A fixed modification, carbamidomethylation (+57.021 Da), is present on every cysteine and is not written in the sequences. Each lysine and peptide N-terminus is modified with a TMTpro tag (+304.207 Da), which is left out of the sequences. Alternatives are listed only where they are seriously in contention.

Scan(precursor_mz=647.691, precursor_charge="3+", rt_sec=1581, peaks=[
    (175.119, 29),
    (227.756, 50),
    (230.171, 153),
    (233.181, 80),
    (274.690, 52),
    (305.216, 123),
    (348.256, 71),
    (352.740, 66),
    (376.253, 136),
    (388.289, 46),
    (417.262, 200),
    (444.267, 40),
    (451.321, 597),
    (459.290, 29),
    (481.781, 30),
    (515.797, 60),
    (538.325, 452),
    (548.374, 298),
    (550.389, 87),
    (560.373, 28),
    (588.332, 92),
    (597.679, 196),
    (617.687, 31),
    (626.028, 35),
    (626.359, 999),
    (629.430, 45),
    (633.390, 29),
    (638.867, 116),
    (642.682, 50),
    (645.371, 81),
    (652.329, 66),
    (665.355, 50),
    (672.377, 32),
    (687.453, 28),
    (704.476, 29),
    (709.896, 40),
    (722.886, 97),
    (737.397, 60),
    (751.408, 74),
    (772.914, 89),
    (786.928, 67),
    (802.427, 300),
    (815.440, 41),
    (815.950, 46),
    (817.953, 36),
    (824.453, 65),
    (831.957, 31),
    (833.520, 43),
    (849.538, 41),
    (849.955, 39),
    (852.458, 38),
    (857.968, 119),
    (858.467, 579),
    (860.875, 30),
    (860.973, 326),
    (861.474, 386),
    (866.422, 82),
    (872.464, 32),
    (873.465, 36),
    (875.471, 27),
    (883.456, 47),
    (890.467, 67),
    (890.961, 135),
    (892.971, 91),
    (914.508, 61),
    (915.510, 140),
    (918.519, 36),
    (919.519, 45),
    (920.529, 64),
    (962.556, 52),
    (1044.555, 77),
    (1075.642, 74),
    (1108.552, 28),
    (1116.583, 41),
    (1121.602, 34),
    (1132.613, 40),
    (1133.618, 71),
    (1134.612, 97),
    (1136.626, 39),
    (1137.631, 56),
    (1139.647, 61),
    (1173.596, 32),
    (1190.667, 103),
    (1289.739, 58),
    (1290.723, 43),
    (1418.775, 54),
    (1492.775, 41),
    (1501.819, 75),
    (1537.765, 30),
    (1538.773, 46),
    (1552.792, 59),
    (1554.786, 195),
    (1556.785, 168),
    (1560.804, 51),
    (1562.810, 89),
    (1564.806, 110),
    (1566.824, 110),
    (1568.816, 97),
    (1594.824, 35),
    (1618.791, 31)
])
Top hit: AM(ox)EVDIEERPK [confident]
Modified residues: oxidation on M2; Formula: C71[13C]14H143N17[15N]4O27S; Intensity explained: 46%; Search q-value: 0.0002; From protein: Nucleolar protein 16 (NOP16, Q9Y3C1); Protein positions: 75-85; Protein's organism: Homo sapiens; Residues whose order the peaks leave open: none
Fragment assignments:
451.321  y1
548.374  y2
274.690  y2(2+)
704.476  y3
352.740  y3(2+)
833.520  y4
417.262  y4(2+)
962.556  y5
481.781  y5(2+)
1075.642  y6
538.325  y6(2+)
1190.667  y7
1289.739  y8
645.371  y8(2+)
1418.775  y9
709.896  y9(2+)
376.253  b1
652.329  b3
751.408  b4
866.422  b5
1108.552  b7
687.453  y3-NH3
1501.819  y10-CH4SO
459.290  b2-CH4SO
588.332  b3-CH4SO
802.427  b5-CH4SO
915.510  b6-CH4SO
1044.555  b7-CH4SO
1173.596  b8-CH4SO
348.256  a1
626.359  parent-CH4SO(3+)
305.216  whole tag

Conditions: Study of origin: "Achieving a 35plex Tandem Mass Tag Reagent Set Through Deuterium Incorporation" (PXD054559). This sample is of Homo sapiens origin. Sample details: material: cells. Cleaved with trypsin. Ion dissociation was performed by HCD.